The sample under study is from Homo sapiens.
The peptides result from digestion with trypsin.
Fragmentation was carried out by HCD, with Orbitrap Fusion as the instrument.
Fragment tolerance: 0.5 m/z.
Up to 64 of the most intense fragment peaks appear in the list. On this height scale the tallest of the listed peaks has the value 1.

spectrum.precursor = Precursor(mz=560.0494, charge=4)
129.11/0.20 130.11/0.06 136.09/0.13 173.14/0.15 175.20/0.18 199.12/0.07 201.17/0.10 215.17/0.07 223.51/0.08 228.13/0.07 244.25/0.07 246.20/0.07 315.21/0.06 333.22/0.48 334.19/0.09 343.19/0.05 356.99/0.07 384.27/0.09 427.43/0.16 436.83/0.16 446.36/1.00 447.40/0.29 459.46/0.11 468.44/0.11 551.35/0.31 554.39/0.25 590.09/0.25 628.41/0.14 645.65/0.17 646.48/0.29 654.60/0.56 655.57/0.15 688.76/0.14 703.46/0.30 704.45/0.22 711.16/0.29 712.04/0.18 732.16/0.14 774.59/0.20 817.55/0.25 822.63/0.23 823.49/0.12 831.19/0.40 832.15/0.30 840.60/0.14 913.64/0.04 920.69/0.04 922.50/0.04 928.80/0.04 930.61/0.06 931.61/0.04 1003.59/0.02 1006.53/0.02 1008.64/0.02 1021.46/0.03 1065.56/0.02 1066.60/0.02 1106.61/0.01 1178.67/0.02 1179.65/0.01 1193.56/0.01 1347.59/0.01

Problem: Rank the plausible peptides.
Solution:
#1 TGRHGANKENLELNGSILSAR (prob. 99%)

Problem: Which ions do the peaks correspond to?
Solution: y1 (175.20), y2 (246.20), y3 (333.22), y4 (446.36), y6 (646.48), y7 (703.46), y8 (817.55), y9 (930.61), b8 (822.63), b10 (1065.56), b11 (1178.67), b11^2 (590.09), b12^2 (654.60), b12^3 (436.83), b13^2 (711.16), b20^3 (688.76), y2-H2O (228.13), y6-H2O (628.41), y9-NH3 (913.64), b12-H2O^2 (645.65), b16-H2O^2 (831.19), y4 13C (447.40), b8 13C (823.49), y9 13C (931.61), b11 13C (1179.65)